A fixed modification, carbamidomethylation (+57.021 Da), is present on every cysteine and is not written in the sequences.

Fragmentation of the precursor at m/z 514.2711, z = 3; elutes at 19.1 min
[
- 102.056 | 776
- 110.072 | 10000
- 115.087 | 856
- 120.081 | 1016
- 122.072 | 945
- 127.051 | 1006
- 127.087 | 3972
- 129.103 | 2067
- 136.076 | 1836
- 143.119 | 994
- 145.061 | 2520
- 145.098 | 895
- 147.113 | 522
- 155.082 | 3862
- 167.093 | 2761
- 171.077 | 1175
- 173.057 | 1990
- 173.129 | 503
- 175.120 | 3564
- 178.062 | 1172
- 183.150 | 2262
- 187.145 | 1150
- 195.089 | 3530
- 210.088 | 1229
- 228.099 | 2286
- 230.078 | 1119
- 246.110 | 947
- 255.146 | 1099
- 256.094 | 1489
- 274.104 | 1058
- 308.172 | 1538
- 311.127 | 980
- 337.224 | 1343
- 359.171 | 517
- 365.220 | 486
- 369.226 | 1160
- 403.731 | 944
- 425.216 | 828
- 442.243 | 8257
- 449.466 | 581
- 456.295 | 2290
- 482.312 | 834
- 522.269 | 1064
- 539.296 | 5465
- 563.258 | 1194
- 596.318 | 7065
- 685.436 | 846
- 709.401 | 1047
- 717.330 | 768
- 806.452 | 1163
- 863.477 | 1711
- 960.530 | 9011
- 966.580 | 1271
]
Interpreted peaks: 110.072 -> Imm-H, 127.087 -> int(PG-CO), 145.061 -> a_2, 155.082 -> int(PG), 167.093 -> int(GH-CO), 171.077 -> int(P(ox)G), 173.057 -> b_2, 175.120 -> y_1, 195.089 -> int(GH), 246.110 -> a_3, 255.146 -> y_2-NH3, 256.094 -> b_3-H2O, 274.104 -> b_3, 308.172 -> int(LGH), 359.171 -> b_8-H2O(2+), 365.220 -> int(PGPI), 403.731 -> y_8(2+), 425.216 -> y_4-NH3, 442.243 -> y_4, 522.269 -> y_5-NH3, 539.296 -> y_5, 563.258 -> b_6-H2O, 596.318 -> y_6, 709.401 -> y_7, 717.330 -> b_8-H2O, 806.452 -> y_8, 863.477 -> y_9, 960.530 -> y_10
Match: DGTLGHPGPIGPP(ox)GPR (fair)

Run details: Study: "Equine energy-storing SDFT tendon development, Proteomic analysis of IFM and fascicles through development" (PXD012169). The origin of the sample is Equus caballus. Experimental condition: material: superficial digital flexor tendon interfascicular matrix; time: 0-1 month. Protease for the digest: trypsin. Analysis was carried out on Q Exactive.